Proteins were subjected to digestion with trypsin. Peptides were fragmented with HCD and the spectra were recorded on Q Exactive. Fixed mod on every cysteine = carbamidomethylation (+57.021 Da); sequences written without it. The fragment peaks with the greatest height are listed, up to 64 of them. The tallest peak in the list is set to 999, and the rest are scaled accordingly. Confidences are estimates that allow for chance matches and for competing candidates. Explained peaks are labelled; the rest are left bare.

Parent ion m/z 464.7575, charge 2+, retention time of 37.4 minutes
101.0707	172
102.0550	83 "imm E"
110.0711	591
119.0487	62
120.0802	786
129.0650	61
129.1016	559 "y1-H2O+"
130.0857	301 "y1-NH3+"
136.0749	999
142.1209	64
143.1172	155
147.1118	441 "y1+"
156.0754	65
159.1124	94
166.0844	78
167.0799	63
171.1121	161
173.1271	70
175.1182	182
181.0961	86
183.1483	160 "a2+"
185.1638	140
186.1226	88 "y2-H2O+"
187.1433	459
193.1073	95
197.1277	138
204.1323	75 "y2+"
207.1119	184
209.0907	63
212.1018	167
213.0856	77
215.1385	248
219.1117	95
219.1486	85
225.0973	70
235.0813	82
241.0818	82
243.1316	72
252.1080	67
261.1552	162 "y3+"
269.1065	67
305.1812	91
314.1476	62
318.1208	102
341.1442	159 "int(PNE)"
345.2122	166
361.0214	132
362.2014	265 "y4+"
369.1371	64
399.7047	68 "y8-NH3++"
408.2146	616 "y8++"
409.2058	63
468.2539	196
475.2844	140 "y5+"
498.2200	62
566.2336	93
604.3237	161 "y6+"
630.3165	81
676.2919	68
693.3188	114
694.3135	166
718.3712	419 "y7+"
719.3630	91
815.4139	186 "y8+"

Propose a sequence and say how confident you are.
LPNELTGGK
Assignment confidence: very high, 99%
Close rivals: -